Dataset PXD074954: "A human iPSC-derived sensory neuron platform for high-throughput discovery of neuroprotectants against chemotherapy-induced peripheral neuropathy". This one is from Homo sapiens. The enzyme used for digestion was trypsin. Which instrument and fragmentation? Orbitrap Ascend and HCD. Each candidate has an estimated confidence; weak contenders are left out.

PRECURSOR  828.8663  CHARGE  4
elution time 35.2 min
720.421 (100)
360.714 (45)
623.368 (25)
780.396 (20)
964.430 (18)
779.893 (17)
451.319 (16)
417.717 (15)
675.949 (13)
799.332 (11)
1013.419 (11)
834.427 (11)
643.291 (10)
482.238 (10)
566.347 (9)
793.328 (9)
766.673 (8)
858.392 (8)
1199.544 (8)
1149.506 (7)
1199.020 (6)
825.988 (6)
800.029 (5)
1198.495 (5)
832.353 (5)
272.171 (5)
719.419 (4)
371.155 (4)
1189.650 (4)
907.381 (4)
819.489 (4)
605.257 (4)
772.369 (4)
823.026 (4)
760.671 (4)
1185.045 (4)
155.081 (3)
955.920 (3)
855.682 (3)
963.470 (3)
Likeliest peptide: [TMTpro]-REEDEPEERS[Phospho]GDET[Phospho]PGSEVPGDK[TMTpro]
Confidence: high, 90%
Formula: C117[13C]14H210N32[15N]4O59P2
Monoisotopic mass: 3311.4365 Da
Precursor mass error: -0.1 ppm
Bond coverage: 8 of 22
Species: Homo sapiens
Residues the ladder does not order: R1-D4, P6-D12, E13-E18
Annotation: y4 (720.421), y4²⁺ (360.714), y3 (623.368), y1 (451.319), b4²⁺ (417.717), b14-H3PO4²⁺ (1013.419), b4 (834.427), b5²⁺ (482.238), y2 (566.347), b12-H3PO4²⁺ (858.392), b18-H3PO4²⁺ (1198.495), internal-PGSE (371.155), b12²⁺ (907.381), y5 (819.489), b12³⁺ (605.257), b10-H3PO4²⁺ (772.369), internal-PG (155.081), b5 (963.470)